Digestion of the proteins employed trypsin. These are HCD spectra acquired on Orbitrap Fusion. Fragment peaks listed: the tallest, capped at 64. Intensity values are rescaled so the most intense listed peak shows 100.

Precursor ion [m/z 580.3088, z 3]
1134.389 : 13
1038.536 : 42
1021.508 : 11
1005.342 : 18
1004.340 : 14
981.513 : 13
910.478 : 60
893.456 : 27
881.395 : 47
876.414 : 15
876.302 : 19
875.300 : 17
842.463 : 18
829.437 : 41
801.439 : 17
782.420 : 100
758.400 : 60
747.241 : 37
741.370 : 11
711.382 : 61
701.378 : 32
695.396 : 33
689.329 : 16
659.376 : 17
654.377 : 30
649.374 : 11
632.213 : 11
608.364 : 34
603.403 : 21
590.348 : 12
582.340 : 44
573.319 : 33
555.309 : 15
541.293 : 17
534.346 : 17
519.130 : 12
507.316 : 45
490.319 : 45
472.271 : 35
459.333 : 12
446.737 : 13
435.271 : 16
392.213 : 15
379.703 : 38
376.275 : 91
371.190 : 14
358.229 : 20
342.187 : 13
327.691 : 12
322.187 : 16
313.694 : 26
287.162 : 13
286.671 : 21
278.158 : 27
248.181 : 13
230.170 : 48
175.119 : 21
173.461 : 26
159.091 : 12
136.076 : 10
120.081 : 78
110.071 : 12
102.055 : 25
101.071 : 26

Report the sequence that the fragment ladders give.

Converting the precursor at m/z 580.3088 (3+) to neutral mass gives 1737.905 Da.

y-ion series, C-terminus onward, starting at 19.018 (water plus a proton):
y1 175.119: +156.101 = R
y2 322.187: +147.068 = F
y3 435.271: +113.084 = L/I
y4 582.340: +147.069 = F
y5 711.382: +129.042 = E
y6 782.420: +71.038 = A
y7 910.478: +128.058 = Q
y8 981.513: +71.035 = A
y9 1038.536: +57.023 = G
From the end of the y ladder to the whole peptide (MH+): 700.38 = residues left unassigned

b fragments, read from the N-terminus, starting with one proton (1.007):
b1 358.229: +357.222 = Q with the terminal +229.16
b2 472.271: +114.042 = N
b3 573.319: +101.048 = T
b4 701.378: +128.059 = Q
b5 758.400: +57.022 = G
b6 829.437: +71.037 = A

With a calculated mass of 1737.900 Da, (+229.16)-QNTQGAQAEFLFR is the matched peptide. Telling L from I takes more than these masses.

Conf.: high
Assigned peaks: 101.071 -> imm. Q, 102.055 -> imm. E, 120.081 -> imm. F, 175.119 -> y1, 230.170 -> cleaved tag, 322.187 -> y2, 358.229 -> b1, 435.271 -> y3, 446.737 -> y7-H2O^2, 472.271 -> b2, 555.309 -> b3-H2O, 573.319 -> b3, 582.340 -> y4, 701.378 -> b4, 711.382 -> y5, 741.370 -> b5-NH3, 758.400 -> b5, 782.420 -> y6, 801.439 -> a6, 829.437 -> b6, 893.456 -> y7-NH3, 910.478 -> y7, 981.513 -> y8, 1021.508 -> y9-NH3, 1038.536 -> y9